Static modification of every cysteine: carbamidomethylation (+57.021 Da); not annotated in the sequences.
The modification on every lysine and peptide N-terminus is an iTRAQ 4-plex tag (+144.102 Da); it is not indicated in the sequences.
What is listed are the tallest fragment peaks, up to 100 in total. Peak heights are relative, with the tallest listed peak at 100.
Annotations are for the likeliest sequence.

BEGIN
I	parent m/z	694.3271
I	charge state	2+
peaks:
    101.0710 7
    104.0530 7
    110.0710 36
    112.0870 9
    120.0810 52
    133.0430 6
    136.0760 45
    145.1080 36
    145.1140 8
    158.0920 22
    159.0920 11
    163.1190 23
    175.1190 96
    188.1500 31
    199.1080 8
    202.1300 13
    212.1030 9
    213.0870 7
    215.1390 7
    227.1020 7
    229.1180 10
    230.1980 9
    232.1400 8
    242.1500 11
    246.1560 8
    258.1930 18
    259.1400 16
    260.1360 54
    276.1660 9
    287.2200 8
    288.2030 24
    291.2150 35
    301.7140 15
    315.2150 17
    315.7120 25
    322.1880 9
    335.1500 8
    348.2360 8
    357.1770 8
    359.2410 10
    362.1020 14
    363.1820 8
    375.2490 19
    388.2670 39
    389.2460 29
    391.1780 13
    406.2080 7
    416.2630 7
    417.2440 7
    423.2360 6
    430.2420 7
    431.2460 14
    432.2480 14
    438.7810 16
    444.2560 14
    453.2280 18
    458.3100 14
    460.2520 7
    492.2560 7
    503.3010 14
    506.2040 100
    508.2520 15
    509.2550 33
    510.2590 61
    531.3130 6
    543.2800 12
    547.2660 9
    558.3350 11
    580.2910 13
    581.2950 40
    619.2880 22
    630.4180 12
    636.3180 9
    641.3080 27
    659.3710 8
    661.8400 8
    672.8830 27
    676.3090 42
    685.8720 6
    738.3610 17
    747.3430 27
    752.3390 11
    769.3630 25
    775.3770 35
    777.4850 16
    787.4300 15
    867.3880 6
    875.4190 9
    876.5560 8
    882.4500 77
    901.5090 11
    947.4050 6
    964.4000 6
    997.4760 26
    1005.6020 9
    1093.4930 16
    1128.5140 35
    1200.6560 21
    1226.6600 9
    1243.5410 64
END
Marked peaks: 101.0710 = imm. Q | 104.0530 = imm. M | 112.0870 = imm. R-NH3 | 120.0810 = imm. F | 145.1080 = tag ion | 158.0920 = y_1-NH3 | 175.1190 = y_1 | 232.1400 = a_1 | 259.1400 = y_2-NH3 | 260.1360 = b_1 | 276.1660 = y_2 | 357.1770 = int. DLQ | 363.1820 = a_2 | 391.1780 = b_2 | 406.2080 = y_3-NH3 | 423.2360 = y_3 | 492.2560 = y_4-H2O | 506.2040 = b_3 | 619.2880 = b_4 | 641.3080 = y_5 | 747.3430 = b_5 | 752.3390 = y_6-NH3 | 769.3630 = y_6 | 882.4500 = y_7 | 947.4050 = b_7-H2O | 997.4760 = y_8 | 1128.5140 = y_9
Match: DMDLQMSFTR
How sure: 99%
Modifications: only the fixed ones | Elemental formula: C55[13C]3H94N15[15N]O19S2 | Monoisotopic mass: 1386.6394 Da | Precursor mass error: +0.2 ppm | Protein: Maestro heat-like repeat-containing protein family member 2B (Mroh2b, Q7M6Y6) | Position in protein: 744-753 | Protein's organism: Mus musculus | Neutral mass: 1386.640 Da | Order not shown by the fragments: M6-S7

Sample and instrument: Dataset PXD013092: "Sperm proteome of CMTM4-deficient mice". In terms of species, the sample is from Mus musculus. Digest: trypsin. What were the spectra measured on? Q Exactive.